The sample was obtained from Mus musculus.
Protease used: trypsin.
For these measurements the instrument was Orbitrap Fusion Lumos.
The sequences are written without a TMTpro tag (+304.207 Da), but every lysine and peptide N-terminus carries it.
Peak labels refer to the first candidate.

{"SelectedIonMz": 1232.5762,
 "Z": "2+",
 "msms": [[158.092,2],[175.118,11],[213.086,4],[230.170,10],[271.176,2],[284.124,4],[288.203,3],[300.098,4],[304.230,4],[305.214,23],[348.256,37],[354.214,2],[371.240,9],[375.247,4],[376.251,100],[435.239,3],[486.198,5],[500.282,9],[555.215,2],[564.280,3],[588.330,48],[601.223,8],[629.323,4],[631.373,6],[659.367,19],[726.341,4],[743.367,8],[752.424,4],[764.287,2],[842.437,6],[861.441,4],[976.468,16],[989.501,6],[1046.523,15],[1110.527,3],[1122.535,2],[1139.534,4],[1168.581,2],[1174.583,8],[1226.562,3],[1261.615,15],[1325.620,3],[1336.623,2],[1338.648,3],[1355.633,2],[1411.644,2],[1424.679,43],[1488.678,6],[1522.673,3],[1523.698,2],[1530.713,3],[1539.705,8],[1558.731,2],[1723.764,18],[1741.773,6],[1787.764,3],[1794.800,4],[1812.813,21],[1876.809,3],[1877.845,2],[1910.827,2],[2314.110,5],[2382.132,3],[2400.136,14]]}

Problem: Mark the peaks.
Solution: 376.251 (b1), 588.330 (b3), 1424.679 (y12-CH4SO), 348.256 (a1), 305.214 (whole tag), 1812.813 (y15-CH4SO), 659.367 (b4), 976.468 (b6), 1046.523 (y9-CH4SO), 1261.615 (y11-CH4SO), 175.118 (y1), 500.282 (y4-CH4SO), 371.240 (y3-CH4SO), 1539.705 (y13-CH4SO), 1174.583 (y10-CH4SO), 743.367 (y6-CH4SO), 601.223 (internal PDAW[+15.9949]D), 1488.678 (y12), 1741.773 (y14-CH4SO), 842.437 (y7-CH4SO), 631.373 (a4), 989.501 (y8-CH4SO), 486.198 (internal PDAW[+15.9949]), 213.086 (internal PD), 284.124 (internal PDA), 629.323 (y5-CH4SO), 861.441 (b5), 1139.534 (b7), 288.203 (y2), 1876.809 (y15), 1325.620 (y11), 1226.562 (b8), 1110.527 (y9), 435.239 (y3), 1787.764 (y14-H2O), 564.280 (y4), 1336.623 (b9-H2O), 764.287 (internal PDAW[+15.9949]DY), 271.176 (y2-NH3), 158.092 (y1-NH3), 1411.644 (b10)

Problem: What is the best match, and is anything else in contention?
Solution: APDAW[+15.9949]DYSQGFVNEEM[+15.9949]IR
Conf.: very likely

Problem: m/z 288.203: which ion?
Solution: Ion: y2. m/z: 288.203. Corresponds to the last 2 residues (IR), charge 1+.

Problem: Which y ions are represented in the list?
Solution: y1, y2, y3, y4, y9, y11, y12 and y15.

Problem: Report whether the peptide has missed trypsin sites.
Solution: Zero missed sites.

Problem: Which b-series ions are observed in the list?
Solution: b1, b3, b4, b5, b6, b7, b8 and b10.